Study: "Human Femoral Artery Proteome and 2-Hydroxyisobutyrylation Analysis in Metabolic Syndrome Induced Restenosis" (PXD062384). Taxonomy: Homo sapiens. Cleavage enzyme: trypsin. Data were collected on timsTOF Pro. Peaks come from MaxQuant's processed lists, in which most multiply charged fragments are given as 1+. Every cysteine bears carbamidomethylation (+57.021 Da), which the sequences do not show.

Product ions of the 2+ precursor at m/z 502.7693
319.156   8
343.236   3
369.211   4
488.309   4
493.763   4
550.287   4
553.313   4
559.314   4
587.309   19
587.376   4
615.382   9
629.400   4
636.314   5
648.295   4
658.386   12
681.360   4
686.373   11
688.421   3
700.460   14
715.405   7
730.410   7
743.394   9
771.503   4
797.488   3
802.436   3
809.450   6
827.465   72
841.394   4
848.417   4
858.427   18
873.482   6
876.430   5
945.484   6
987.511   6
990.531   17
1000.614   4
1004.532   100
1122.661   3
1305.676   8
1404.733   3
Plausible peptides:
  RPWFVGDK, 99%
PTMs: none
Formula: C48H69N13O11
Calculated monoisotopic mass: 1003.5240 Da
Precursor error: +0.1 ppm
Organism: Homo sapiens
Order taken from the database: P2-F4
Assignments: b4 587.309, b7 858.427, b5 686.373, b6 743.394, y3 319.156, a4 559.314, p-H2O 2+ 493.763, y7 848.417, b7-NH3 841.394